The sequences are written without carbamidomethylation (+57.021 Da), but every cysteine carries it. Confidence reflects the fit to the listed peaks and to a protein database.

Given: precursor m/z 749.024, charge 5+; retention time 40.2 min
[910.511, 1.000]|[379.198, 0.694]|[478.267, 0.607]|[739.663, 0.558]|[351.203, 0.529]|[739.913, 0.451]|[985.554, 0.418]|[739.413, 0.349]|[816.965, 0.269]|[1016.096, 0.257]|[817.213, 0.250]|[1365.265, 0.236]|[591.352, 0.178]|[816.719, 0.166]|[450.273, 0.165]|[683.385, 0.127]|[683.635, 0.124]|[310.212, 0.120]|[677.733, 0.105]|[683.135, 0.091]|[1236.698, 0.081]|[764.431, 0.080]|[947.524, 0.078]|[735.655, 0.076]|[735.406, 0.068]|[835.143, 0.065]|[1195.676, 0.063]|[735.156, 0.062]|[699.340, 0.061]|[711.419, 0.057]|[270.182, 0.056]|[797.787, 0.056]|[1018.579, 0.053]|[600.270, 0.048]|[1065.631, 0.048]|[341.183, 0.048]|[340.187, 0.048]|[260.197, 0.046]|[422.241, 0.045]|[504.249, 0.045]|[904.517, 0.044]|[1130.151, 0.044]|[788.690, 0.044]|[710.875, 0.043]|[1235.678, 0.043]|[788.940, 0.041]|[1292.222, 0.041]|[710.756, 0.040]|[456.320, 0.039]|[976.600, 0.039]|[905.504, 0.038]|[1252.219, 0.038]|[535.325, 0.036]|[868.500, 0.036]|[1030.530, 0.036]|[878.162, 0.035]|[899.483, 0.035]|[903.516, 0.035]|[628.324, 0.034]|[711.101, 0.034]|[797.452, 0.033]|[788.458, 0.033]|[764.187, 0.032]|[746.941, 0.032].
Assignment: [Gln->pyro-Glu]-QPAVVLPVPQPEIMEVPKAKDTVYTKGRVMPVLK
How sure: 99%
Modified residues: cyclisation to pyroglutamate on the N-terminus | Elemental formula: C172H286N42O46S2 | Share of listed intensity explained: 59% | Source protein: Beta-casein (CSN2, P05814) | Position in protein: 86-119 | Stretches of unproven order: Q1-V4, P9-Q10, P17-K18, A19-M30, P31-V32, L33-K34
Annotated peaks:
y24^3+ 910.511
b4 379.198
b5 478.267
a4 351.203
y26^3+ 985.554
y18^2+ 1016.096
y24^2+ 1365.265
b6 591.352
a5 450.273
int(VLP) 310.212
y18^3+ 677.733
y22^3+ 835.143
y21^2+ 1195.676
int(PEIMEV) 699.340
int(AVV) 270.182
y21^3+ 13C 797.787
y27^3+ 1018.579
int(PEIME) 600.270
y19^2+ 1065.631
int(PEI) 340.187
y2 260.197
int(PVPQ) 422.241
y20^2+ 1130.151
y19^3+ 710.756
y4 456.320
y22^2+ 1252.219
y23^3+ 878.162
y16^2+ 903.516
y21^3+ 797.452

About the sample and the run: Source organism: Homo sapiens. The study asks whether peptides from dietary cow's milk proteins pass into human breast milk. Breast milk from mothers drinking a cup of bovine milk daily was compared, in blinded assays, with milk from mothers on a strict dairy-free diet, using LC-MS/MS peptide identification alongside Western blot and ELISA. Breast milk peptide extracts analysed by HPLC-high resolution MS/MS on a Q Exactive instrument; peptides matched to bovine milk proteins. Conditions of this sample: material: breast milk. MS/MS fragmentation: HCD.